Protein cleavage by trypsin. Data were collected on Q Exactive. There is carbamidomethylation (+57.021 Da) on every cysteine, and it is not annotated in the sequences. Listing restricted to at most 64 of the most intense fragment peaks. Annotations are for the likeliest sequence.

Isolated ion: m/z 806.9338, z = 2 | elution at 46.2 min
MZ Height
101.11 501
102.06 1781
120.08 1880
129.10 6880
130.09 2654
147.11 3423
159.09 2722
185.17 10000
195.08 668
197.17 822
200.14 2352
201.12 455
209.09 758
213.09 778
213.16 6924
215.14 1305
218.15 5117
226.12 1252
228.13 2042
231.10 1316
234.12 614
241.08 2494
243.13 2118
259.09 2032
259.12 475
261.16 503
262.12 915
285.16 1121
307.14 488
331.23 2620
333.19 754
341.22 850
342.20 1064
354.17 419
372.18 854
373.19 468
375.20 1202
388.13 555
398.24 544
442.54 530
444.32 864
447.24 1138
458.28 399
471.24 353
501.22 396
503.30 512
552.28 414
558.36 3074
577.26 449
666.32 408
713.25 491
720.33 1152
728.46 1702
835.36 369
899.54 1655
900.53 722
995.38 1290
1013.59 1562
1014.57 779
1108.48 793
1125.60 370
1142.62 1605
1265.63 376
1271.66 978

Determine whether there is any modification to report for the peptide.
No, there is none to report.

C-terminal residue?
K, lysine.

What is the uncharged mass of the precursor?
1611.853 Da, from (m/z − 1.00728) × 2.

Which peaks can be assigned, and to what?
imm. K	101.11
imm. E	102.06
y1-H2O+	129.10
y1-NH3+	130.09
y1+	147.11
a2+	185.17
y2-H2O+	200.14
y2-NH3+	201.12
b2+	213.16
internal LE-CO	215.14
y2+	218.15
internal IN	228.13
internal EE-CO	231.10
internal EE-H2O	241.08
internal LE	243.13
internal EE	259.09
internal NGI	285.16
y3+	331.23
internal INI	341.22
b3+	342.20
internal LEE-H2O	354.17
internal LEE	372.18
internal EEE	388.13
internal GINI	398.24
y4+	444.32
b4+	471.24
internal LEEE	501.22
y5+	558.36
y7+	728.46
y9+	899.54
y10+	1013.59
y11-NH3+	1125.60
y11+	1142.62
y12+	1271.66

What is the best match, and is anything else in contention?
1) VLEEENGNGINIIAK (confidence 0.99)

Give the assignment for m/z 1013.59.
The identity of the m/z 1013.59 peak is y10+: the last 10 residues (NGNGINIIAK), charge 1+.